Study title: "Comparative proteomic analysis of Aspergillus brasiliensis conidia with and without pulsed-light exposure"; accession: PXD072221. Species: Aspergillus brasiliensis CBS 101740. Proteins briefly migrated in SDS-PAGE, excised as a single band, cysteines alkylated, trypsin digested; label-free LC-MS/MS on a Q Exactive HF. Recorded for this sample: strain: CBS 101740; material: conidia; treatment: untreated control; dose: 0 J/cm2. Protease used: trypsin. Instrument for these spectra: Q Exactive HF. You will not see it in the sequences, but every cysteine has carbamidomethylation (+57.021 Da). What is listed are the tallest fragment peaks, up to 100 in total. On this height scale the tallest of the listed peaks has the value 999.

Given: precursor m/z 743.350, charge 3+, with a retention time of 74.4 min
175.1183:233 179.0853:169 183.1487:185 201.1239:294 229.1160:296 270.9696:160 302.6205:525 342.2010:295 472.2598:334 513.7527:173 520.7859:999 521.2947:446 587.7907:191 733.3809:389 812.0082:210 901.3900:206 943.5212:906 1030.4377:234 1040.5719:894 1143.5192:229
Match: NPM[Oxidation]SVM[Oxidation]GYEFPPLLQTTDR
Certainty: 60%
Other contenders: none close
Precursor neutral mass: 2227.028 Da
Labelled peaks: 175.1183 y1+, 733.3809 y6+, 943.5212 y8+, 472.2598 y8++, 1040.5719 y9+, 520.7859 y9++